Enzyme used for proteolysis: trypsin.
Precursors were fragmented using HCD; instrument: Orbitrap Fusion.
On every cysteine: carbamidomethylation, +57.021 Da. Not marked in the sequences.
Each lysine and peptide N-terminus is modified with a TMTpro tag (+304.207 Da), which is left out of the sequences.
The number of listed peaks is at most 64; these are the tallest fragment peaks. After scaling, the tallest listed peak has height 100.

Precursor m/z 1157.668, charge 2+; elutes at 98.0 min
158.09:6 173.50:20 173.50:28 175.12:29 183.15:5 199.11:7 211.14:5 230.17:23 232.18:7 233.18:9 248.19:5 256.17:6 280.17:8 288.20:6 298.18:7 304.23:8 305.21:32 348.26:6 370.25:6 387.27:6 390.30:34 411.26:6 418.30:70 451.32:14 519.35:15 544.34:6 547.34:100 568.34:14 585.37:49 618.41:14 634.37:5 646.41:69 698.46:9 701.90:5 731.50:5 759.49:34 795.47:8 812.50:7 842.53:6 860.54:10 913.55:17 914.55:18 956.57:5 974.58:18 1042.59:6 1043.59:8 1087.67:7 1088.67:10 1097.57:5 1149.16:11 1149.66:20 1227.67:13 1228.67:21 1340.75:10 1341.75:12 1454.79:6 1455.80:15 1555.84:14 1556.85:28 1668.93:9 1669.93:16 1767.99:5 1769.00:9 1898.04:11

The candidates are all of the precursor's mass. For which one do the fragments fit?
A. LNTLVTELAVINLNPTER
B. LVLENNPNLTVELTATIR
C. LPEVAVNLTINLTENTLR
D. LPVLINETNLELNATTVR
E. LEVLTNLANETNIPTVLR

Option E. In terms of matched b and y ions, the counts are 2 for A, 5 for B, 3 for C, 3 for D and 21 for E.

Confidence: 99%
Ions assigned:
158.09  y1-NH3
175.12  y1
183.15  internal IP-CO
199.11  internal PT
211.14  internal IP
280.17  internal PTV-H2O
288.20  y2
298.18  internal PTV
305.21  cleaved tag
370.25  y3-NH3
387.27  y3
390.30  a1
411.26  internal IPTV
418.30  b1
519.35  a2
547.34  b2
568.34  y5-NH3
585.37  y5
618.41  a3
646.41  b3
698.46  y6
731.50  a4
759.49  b4
795.47  y7-NH3
812.50  y7
842.53  b5-H2O
860.54  b5
913.55  y8
914.55  y8 13C
956.57  b6-H2O
974.58  b6
1042.59  y9
1087.67  b7
1149.16  prec-NH3++
1149.66  prec-NH3++ 13C
1227.67  y11
1340.75  y12
1341.75  y12 13C
1454.79  y13
1555.84  y14
1668.93  y15
1669.93  y15 13C
1767.99  y16
1769.00  y16 13C